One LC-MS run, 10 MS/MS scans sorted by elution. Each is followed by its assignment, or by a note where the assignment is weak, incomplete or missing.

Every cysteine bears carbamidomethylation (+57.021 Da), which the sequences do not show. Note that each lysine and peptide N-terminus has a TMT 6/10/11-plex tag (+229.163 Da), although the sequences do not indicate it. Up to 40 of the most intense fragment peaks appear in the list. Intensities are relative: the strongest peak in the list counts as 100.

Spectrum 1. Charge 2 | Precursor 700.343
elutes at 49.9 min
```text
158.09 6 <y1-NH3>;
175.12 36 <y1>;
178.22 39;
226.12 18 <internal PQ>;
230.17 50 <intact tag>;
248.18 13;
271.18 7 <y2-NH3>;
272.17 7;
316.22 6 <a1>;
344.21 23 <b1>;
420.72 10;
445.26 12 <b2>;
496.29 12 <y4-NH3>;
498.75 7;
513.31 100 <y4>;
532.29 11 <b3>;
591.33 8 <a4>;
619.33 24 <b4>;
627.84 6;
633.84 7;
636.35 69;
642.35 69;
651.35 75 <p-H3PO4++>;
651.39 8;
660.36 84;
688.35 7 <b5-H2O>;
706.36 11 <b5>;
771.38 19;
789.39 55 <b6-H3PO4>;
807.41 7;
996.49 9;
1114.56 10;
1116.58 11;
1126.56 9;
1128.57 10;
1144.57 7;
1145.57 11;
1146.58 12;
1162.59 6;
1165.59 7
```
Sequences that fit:
#1 NTSSST(+79.97)PQLR (confidence 90%)
#2 NTSSS(+79.97)TPQLR (confidence 5%)
Positional isomers that this scan does not fully resolve.

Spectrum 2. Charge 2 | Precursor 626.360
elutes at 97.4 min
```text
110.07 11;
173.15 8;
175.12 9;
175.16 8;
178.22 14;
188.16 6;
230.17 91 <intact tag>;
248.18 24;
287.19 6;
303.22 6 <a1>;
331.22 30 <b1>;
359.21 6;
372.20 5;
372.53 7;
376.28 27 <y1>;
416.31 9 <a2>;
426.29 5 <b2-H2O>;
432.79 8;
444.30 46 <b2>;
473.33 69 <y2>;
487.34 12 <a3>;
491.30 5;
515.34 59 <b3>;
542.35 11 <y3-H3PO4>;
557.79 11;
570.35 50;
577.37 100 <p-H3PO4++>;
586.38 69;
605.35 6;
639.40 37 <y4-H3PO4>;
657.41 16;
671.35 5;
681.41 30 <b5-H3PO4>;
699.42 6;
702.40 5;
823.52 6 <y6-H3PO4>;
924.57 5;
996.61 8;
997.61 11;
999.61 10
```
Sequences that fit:
#1 TLAPS(+79.97)PK (confidence 99%)

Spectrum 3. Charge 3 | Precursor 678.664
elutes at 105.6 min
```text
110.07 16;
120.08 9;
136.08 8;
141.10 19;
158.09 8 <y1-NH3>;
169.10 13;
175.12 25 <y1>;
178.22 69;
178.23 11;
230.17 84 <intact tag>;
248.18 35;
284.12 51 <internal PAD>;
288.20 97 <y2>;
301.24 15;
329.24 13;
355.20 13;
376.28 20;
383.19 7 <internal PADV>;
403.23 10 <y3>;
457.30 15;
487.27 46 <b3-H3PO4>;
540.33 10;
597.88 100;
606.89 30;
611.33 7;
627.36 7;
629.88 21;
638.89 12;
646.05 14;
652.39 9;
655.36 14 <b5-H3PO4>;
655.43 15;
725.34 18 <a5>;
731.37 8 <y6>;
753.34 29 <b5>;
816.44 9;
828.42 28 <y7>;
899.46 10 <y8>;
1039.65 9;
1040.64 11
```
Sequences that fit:
#1 STS(+79.97)PAPADVAPAQEDLR (confidence 80%)
#2 ST(+79.97)SPAPADVAPAQEDLR (confidence 15%)
#3 S(+79.97)TSPAPADVAPAQEDLR (confidence 5%)
Positional isomers that this scan does not fully resolve.

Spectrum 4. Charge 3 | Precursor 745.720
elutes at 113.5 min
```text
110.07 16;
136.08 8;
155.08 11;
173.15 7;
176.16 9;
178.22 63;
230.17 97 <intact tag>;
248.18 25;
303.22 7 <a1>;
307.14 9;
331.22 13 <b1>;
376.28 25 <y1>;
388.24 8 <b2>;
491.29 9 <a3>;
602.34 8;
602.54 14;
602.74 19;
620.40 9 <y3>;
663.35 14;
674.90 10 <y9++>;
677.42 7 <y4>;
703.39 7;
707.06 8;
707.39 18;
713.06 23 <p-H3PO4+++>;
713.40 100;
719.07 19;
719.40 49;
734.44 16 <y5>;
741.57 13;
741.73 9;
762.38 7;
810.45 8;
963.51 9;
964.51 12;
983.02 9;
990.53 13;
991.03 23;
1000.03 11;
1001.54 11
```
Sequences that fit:
#1 TGMGS(+79.97)GSAGKEGGPFK (confidence 60%)
#2 TGMGSGS(+79.97)AGKEGGPFK (confidence 30%)
Positional isomers that this scan does not fully resolve.

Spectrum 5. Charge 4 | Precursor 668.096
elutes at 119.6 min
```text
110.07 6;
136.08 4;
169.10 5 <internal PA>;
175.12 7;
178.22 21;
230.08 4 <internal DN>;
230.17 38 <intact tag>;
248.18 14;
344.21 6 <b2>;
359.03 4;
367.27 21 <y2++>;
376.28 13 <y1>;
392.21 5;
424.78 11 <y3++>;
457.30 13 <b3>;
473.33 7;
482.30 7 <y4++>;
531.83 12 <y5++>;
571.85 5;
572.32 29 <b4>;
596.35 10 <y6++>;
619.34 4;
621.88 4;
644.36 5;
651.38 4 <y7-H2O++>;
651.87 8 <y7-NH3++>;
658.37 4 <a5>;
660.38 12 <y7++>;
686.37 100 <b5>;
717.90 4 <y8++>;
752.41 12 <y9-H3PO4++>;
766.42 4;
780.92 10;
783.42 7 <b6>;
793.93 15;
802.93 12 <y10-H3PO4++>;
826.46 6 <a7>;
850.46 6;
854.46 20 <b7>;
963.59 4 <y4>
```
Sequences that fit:
#1 GGIDNPAITS(+79.97)DQEVDDKK (confidence 90%)
#2 GGIDNPAIT(+79.97)SDQEVDDKK (confidence 10%)
Positional isomers that this scan does not fully resolve.

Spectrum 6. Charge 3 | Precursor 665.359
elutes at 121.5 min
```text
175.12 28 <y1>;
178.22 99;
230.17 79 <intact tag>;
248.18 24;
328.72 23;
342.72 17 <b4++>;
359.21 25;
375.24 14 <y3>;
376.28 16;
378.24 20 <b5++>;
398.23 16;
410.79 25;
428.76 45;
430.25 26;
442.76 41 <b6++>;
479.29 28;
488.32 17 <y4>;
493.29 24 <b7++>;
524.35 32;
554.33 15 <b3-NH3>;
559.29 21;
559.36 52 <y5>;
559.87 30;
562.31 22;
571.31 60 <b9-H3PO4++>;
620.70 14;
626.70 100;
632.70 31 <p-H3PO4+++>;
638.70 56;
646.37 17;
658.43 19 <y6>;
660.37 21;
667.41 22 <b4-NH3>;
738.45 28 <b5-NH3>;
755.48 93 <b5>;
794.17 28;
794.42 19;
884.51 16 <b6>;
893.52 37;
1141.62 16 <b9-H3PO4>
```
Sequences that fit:
#1 RQGLAETSS(+79.97)PVAISLR (confidence 85%)
#2 RQGLAETS(+79.97)SPVAISLR (confidence 10%)
Positional isomers that this scan does not fully resolve.

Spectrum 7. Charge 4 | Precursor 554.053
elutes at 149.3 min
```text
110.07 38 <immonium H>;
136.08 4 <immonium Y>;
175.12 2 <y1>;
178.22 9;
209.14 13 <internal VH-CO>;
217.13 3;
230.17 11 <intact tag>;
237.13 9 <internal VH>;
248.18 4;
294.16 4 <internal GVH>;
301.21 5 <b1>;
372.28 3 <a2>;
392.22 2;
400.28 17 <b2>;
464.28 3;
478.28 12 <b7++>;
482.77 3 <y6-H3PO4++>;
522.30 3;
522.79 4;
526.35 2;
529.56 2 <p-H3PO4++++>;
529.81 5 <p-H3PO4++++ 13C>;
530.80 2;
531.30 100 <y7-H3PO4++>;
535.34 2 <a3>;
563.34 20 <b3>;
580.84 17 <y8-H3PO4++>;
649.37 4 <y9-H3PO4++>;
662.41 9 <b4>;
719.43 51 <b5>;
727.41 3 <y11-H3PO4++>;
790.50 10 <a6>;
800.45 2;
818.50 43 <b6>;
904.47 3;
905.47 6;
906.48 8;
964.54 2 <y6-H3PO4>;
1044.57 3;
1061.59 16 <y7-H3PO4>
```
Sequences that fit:
#1 AVYVGVHVPFS(+79.97)KESR (confidence 50%)
#2 AVYVGVHVPFSKES(+79.97)R (confidence 45%)
Positional isomers that this scan does not fully resolve.

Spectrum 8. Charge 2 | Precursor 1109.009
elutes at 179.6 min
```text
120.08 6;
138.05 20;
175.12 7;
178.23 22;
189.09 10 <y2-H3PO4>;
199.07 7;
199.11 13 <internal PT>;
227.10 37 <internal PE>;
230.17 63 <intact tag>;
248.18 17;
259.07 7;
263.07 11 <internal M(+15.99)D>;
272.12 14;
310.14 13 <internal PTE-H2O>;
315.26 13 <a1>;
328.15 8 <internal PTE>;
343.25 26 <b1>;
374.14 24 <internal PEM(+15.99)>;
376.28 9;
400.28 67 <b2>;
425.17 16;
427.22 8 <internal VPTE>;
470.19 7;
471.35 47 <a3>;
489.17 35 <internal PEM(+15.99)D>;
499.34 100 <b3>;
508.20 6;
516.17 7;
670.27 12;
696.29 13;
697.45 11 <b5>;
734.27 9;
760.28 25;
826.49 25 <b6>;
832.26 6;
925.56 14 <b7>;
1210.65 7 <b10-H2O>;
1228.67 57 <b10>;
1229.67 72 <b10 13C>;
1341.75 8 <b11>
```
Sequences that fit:
#1 LGVPTEVSTDIPEM(+15.99)DTS(+79.97)T (confidence 55%)
#2 LGVPTEVSTDIPEM(+15.99)DT(+79.97)ST (confidence 40%)
Positional isomers that this scan does not fully resolve.

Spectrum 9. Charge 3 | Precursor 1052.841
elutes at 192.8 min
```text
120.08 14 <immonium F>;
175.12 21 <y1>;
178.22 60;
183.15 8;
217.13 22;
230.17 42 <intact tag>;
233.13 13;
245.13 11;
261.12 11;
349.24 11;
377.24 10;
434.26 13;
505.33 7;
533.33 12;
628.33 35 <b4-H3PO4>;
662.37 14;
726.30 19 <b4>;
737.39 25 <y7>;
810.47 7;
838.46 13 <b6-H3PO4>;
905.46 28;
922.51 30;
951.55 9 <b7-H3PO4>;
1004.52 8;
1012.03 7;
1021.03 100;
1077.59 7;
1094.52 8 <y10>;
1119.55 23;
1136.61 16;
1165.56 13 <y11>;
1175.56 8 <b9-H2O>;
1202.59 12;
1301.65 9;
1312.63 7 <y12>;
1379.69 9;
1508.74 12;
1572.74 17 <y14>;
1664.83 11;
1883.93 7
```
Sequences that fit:
#1 S(+79.97)QSNPILGSPFFPYFANQDSYAAAVR (confidence 45%)
#2 SQS(+79.97)NPILGSPFFPYFANQDSYAAAVR (confidence 45%)
Positional isomers that this scan does not fully resolve.

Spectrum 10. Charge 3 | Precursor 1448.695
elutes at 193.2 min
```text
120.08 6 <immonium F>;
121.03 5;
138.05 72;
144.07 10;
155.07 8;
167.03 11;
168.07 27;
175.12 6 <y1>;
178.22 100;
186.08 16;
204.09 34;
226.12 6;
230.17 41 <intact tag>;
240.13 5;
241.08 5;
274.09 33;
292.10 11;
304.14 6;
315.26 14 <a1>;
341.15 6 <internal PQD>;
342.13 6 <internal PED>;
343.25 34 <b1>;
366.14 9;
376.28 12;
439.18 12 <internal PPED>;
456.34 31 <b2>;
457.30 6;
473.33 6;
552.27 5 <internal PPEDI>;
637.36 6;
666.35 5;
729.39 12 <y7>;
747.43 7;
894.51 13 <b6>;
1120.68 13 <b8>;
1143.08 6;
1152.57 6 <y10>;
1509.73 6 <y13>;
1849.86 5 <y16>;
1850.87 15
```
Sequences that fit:
#1 LLPPEDILPS(+79.97)PHCM(+15.99)DDLLLPQDVEEFFEGPSEALR (confidence 90%)

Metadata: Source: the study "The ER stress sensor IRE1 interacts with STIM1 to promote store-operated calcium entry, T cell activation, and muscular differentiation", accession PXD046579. The sample analysed here came from Mus musculus. Sample details: strain: mouse embryonic fibroblasts; material: cells; medium: 25 mM glucose medium; extract: Fe-NTA phosphopeptide enrichment; mixed genotypes: IRE1 knockout and IRE1 knockout with IRE1-HA re-expression. Proteins were digested with trypsin. Precursors were fragmented using HCD; instrument: Orbitrap Fusion Lumos.